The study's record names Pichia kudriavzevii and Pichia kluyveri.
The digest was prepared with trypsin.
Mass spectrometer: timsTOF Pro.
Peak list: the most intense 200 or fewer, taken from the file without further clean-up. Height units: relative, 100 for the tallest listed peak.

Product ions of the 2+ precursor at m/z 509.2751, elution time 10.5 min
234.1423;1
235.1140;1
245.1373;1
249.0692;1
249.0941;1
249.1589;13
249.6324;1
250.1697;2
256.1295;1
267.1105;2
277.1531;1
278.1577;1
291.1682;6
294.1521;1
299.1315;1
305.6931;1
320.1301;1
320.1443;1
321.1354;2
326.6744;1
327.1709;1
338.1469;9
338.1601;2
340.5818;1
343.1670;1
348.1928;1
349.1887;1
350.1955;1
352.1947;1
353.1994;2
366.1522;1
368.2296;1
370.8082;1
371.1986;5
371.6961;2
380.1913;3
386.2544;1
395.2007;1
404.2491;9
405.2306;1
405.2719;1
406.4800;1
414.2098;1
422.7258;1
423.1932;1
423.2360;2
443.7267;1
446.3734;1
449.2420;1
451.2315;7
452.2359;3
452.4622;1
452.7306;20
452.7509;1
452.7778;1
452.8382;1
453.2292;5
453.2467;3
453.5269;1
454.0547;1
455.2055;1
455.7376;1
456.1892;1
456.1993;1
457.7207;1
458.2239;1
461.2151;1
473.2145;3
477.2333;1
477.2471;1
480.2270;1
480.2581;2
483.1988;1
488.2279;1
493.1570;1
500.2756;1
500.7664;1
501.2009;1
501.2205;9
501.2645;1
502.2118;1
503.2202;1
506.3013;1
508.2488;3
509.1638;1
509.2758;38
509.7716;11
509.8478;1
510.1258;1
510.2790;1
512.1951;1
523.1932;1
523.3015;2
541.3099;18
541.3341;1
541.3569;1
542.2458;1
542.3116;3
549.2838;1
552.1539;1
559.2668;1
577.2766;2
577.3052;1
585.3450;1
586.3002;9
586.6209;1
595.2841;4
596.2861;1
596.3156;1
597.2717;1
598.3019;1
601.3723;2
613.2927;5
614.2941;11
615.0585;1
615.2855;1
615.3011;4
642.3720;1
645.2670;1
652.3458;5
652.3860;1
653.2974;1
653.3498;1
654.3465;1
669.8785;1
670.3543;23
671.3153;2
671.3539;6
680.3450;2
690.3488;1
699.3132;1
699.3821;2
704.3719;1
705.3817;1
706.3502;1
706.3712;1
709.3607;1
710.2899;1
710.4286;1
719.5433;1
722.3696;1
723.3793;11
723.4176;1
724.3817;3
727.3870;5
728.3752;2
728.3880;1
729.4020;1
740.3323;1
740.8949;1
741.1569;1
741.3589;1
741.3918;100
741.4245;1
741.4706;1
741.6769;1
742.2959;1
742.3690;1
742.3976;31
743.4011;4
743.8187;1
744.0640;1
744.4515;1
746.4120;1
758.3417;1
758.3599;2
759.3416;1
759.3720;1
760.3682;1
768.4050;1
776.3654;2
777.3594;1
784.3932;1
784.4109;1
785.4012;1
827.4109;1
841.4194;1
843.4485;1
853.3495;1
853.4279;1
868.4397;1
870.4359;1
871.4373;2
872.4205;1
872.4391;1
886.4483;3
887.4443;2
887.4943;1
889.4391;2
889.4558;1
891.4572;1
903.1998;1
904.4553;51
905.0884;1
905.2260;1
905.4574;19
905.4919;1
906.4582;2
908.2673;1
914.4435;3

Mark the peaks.
234.1423: y2, 291.1682: y3, 404.2491: y4, 541.3099: y5, 670.3543: y6, 741.3918: y7, 371.1986: y7^2, 904.4553: y8, 452.7306: y8^2, 277.1531: b2, 348.1928: b3, 477.2333: b4, 614.2941: b5, 727.3870: b6, 784.3932: b7, 871.4373: b8, 523.3015: y5-H2O, 652.3458: y6-H2O, 326.6744: y6-H2O^2, 327.1709: y6-NH3^2, 723.3793: y7-H2O, 886.4483: y8-H2O, 443.7267: y8-H2O^2, 709.3607: b6-H2O, 853.4279: b8-H2O, 249.1589: a2, 449.2420: a4, 586.3002: a5, 699.3821: a6, 500.7664: p-NH3^2, 509.2758: p^2, 267.1105: int(EH), 338.1469: int(AEH), 380.1913: int(EHI), 451.2315: int(AEHI), 278.1577: b2 M+1, 452.2359: int(AEHI) M+1, 615.3011: b5 M+1, 653.3498: y6-H2O M+1, 671.3539: y6 M+1, 724.3817: y7-H2O M+1, 728.3880: b6 M+1, 785.4012: b7 M+1, 872.4391: b8 M+1, 887.4443: y8-H2O M+1, 905.4574: y8 M+1, 906.4582: y8 M+2

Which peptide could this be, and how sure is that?
LYAEHIGSK
ID confidence: 0.99

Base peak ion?
It is y7 at m/z 741.3918: the last 7 residues (AEHIGSK), charge 1+.

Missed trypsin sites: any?
Count: 0.

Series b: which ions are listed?
b2, b3, b4, b5, b6, b7 and b8.

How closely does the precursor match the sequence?
The computed m/z is 509.2718; the error is therefore +6.4 ppm.